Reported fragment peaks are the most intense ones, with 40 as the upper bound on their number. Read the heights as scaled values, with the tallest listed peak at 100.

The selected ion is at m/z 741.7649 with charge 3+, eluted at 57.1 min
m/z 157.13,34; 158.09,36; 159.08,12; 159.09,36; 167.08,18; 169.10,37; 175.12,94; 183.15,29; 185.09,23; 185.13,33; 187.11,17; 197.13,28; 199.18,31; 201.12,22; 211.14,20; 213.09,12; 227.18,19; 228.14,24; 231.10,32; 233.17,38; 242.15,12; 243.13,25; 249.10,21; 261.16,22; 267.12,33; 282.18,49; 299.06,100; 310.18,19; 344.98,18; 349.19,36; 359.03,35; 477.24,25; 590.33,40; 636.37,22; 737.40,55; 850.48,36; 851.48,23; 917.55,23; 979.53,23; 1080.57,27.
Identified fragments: 175.12 is y1 +R, 349.19 is y3 +SS, 477.24 is y4 +Q, 590.33 is y5 +L, 737.40 is y6 +F, 850.48 is y7 +I, 979.53 is y8 +E, 1080.57 is y9 +T, 185.13 is b2 +AL, 242.15 is b3 +G, 636.37 is b7, 917.55 is b10 +PAL, 158.09 is y1-NH3, 157.13 is a2, 167.08 is int(PS-H2O), 169.10 is int(PA), 183.15 is int(PI-CO), 185.09 is int(PS), 199.18 is int(LL-CO), 211.14 is int(PI), 213.09 is int(TE-H2O), 227.18 is int(LL), 231.10 is int(TE), 233.17 is int(IF-CO), 243.13 is int(EI), 261.16 is int(IF), 282.18 is int(IPA)
Interpretation: ALGPSPIPALLITEIFLQSSR
Certainty: very high
Competing matches: none found
PTMs: none
Molecular formula: C103H171N25O29
Theoretical neutral mass: 2222.2675 Da
Precursor mass error: +2.4 ppm
Share of listed intensity explained: 69%
Cleavages seen: 12 of 20
Protein: Solute carrier family 2, facilitated glucose transporter member 5 (SLC2A5, P22732)
Species: Homo sapiens
Precursor neutral mass: 2222.273 Da
Order not fixed by the main ion series: A1-L2, P4-I7, P8-L10

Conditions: Sample from Homo sapiens. Urinary exosomes isolated from human urine; proteins digested, peptides fractionated for deep proteome analysis; ubiquitin-remnant (K-GG) peptides enriched by immunoprecipitation; LC-MS/MS on Q Exactive. Sample details: material: urinary exosomes. Fragmentation type: HCD.